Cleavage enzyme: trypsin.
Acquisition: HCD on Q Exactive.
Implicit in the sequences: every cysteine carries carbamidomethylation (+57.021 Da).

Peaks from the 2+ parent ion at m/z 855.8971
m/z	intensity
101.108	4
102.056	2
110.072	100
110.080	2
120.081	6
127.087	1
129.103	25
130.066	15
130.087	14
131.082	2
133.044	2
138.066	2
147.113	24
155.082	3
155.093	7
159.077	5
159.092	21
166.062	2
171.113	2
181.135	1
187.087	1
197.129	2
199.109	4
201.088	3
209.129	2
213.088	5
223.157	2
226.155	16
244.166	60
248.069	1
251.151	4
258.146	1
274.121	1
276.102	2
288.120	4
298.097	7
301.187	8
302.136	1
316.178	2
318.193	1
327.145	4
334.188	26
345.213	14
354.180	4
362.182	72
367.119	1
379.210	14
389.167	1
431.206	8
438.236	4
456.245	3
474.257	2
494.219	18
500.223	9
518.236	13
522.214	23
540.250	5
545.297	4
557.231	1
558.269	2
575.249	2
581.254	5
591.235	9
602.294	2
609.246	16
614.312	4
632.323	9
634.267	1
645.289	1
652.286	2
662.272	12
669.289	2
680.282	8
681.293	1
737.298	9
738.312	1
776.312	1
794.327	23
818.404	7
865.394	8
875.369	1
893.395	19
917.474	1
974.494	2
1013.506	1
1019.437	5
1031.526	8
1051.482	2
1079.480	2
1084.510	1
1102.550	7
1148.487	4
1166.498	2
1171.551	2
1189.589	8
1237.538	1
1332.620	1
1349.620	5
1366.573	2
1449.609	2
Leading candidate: [Gln->pyro-Glu]-QIHCSAGGVWSAETPK - 0.99
PTMs: cyclisation to pyroglutamate on the N-terminus
Elemental formula: C74H111N21O24S
Calculated mass: 1709.7832 Da
Precursor mass error: -2.0 ppm
Explained intensity: 82%
Bond coverage: 13 of 15
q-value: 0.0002
Fragment ions: 101.108 (imm K), 102.056 (imm E), 110.072 (imm H), 129.103 (y1-H2O), 130.087 (y1-NH3), 131.082 (int SA-CO), 133.044 (imm C(cam)), 147.113 (y1), 159.077 (int SA), 159.092 (imm W), 171.113 (int TP-CO), 197.129 (a2), 199.109 (int TP), 201.088 (int AE), 223.157 (int IH-CO), 226.155 (y2-H2O), 244.166 (y2), 248.069 (int CS), 251.151 (int IH), 274.121 (int WS), 288.120 (int SAE), 298.097 (int HC), 302.136 (int AET), 334.188 (a3), 345.213 (y3), 362.182 (b3), 389.167 (int SAET), 456.245 (y4-H2O), 474.257 (y4), 494.219 (a4), 522.214 (b4), 545.297 (y5), 575.249 (b11-NH3 2+), 581.254 (a5), 591.235 (b5-H2O), 609.246 (b5), 614.312 (y6-H2O), 632.323 (y6), 652.286 (a6), 662.272 (b6-H2O), 680.282 (b6), 737.298 (b7), 776.312 (b8-H2O), 794.327 (b8), 818.404 (y7), 865.394 (a9), 893.395 (b9), 917.474 (y8), 974.494 (y9), 1013.506 (y10-H2O), 1031.526 (y10), 1051.482 (a10), 1079.480 (b10), 1102.550 (y11), 1148.487 (b11-H2O), 1166.498 (b11), 1189.589 (y12), 1237.538 (b12), 1349.620 (y13), 1366.573 (b13), 1449.609 (b14-H2O)